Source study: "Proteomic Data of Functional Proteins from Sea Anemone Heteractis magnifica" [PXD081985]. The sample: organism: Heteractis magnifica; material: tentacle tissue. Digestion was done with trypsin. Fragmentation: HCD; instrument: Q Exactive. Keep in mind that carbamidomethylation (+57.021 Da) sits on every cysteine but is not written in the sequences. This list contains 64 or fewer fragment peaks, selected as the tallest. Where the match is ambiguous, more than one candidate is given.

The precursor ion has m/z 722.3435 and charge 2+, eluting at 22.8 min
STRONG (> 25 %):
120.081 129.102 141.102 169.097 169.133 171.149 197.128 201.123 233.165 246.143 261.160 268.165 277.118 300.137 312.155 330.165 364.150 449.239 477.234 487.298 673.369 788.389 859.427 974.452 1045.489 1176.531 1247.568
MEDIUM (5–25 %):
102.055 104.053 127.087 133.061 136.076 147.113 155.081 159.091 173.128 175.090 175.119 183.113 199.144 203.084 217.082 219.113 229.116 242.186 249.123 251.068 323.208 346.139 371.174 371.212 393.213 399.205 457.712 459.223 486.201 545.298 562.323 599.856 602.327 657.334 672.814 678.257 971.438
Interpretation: VPAMADADADLQAR
Posterior probability: 90%
PTMs: none
Elemental formula: C59H98N18O22S
Share of listed intensity explained: 38%
Cleavages seen: 10 of 13
Precursor neutral mass: 1442.672 Da
Order not shown by the fragments: D8-A9, L11-A13
What each peak is: 104.053 is imm(M), 169.133 is a2, 175.119 is y1, 197.128 is b2, 268.165 is b3, 300.137 is internal PAM, 371.174 is internal PAMA, 371.212 is a4, 399.205 is b4, 486.201 is internal PAMAD, 487.298 is y4, 602.327 is y5, 672.814 is y13(2+), 788.389 is y7, 859.427 is y8, 974.452 is y9, 1045.489 is y10, 1176.531 is y11, 1247.568 is y12